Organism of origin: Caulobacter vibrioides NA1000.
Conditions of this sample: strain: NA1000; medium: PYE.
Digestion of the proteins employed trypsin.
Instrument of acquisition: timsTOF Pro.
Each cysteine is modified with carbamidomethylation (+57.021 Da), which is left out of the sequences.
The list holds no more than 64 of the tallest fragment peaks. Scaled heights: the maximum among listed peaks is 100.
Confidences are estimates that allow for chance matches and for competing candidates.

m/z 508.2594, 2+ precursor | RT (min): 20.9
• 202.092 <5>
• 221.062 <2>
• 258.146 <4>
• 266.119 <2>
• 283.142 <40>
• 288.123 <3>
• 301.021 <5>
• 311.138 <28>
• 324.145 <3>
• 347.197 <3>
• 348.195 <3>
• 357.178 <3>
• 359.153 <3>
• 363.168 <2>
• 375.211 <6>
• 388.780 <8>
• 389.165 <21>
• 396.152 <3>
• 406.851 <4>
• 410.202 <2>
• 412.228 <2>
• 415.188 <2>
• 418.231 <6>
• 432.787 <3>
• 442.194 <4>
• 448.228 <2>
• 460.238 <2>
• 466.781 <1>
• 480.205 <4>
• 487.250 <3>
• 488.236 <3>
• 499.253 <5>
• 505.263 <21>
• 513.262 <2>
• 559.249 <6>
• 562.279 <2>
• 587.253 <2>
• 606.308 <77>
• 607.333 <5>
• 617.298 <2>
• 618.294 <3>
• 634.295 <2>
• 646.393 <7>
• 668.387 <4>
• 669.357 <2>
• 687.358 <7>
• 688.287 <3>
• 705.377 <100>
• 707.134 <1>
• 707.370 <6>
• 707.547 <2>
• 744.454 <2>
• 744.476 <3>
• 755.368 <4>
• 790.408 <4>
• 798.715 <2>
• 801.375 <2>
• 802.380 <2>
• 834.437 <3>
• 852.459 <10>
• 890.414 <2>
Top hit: YFVTSAEAK - 99%
Modified residues: none | Intensity explained: 71% | Bonds covered: 6 of 8 | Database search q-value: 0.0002 | Species: Caulobacter vibrioides | Precursor neutral mass: 1014.504 Da | Termini: one end was not made by the enzyme | Residues the ladder does not order: E7-K9
Peak labels:
705.377	y7
606.308	y6
283.142	a2
311.138	b2
389.165	int TSAE
505.263	y5
852.459	y8
687.358	y7-H2O
418.231	y4
499.253	precursor-H2O^2+
348.195	int FVT
834.437	y8-H2O
359.153	int SAEA
347.197	y3
487.250	y5-H2O
488.236	y5-NH3
410.202	b3